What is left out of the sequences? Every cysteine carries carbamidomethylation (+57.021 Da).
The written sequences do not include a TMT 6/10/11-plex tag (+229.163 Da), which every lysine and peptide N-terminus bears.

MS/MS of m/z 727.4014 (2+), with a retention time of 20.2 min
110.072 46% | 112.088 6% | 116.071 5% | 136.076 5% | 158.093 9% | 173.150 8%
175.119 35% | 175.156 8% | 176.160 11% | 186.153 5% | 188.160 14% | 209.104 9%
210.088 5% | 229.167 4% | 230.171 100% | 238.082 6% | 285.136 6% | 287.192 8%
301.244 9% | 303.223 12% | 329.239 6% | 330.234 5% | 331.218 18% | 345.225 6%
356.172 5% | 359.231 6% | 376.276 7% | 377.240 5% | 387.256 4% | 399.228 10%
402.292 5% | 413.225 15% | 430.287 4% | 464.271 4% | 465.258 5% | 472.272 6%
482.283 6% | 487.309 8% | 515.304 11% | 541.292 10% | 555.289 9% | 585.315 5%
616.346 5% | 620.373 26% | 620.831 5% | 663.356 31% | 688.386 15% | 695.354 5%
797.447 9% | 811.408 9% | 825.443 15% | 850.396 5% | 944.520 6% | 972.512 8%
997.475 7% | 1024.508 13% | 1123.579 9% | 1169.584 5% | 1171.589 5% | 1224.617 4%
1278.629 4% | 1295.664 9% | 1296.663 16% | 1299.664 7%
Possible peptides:
1) TVGGSGHFHAVR (confident)
Modifications: only the fixed ones | Elemental formula: C61[13C]4H101N20[15N]O17 | Calculated mass: 1452.7789 Da | Precursor error: +6.4 ppm | Neutral mass: 1452.788 Da | Stretches of unproven order: G4-G6, A10-V11
Assignments: 110.072 immonium H, 112.088 immonium R-NH3, 158.093 y1-NH3, 175.119 y1, 230.171 cleaved tag, 303.223 a1, 331.218 b1, 345.225 y3, 356.172 internal FHA, 402.292 a2, 413.225 b7 2+, 430.287 b2, 464.271 y4-H2O, 465.258 y4-NH3, 482.283 y4, 487.309 b3, 555.289 b9 2+, 688.386 b6, 797.447 a7, 825.443 b7, 944.520 a8, 972.512 b8, 1024.508 y10, 1123.579 y11

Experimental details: The biological material was derived from Mus musculus. Conditions of this sample: material: skeletal muscle. The digest was prepared with trypsin. Instrument used: Q Exactive HF.